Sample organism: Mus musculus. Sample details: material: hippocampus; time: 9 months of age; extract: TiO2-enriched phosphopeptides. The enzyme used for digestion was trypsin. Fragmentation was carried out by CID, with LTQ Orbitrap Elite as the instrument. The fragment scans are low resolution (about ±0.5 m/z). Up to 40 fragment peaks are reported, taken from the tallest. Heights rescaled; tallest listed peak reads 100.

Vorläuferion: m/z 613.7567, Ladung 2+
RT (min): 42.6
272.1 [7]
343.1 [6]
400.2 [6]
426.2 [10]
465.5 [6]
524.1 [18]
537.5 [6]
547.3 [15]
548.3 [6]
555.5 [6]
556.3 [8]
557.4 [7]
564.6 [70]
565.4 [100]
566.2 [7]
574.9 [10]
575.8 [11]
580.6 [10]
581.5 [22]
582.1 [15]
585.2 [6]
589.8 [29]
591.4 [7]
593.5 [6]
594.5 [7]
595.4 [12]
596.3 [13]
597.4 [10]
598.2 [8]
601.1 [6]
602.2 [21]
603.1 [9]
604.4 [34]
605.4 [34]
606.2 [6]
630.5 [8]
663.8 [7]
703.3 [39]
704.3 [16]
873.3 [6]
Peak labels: 272.1 y2, 343.1 y3, 426.2 b5-H3PO4, 524.1 b5, 564.6 precursor-H3PO4^2, 604.4 precursor-H2O^2, 703.3 y7, 704.3 y7 iso1, 873.3 y9
ID: S(+79.97)DAGISSADAPR, 90%
Mods: phosphorylation on S1
Formula: C45H76N15O23P
Monoisotopic mass: 1225.4976 Da
Explained intensity: 33%
Organism: Mus musculus
Neutral mass: 1225.499 Da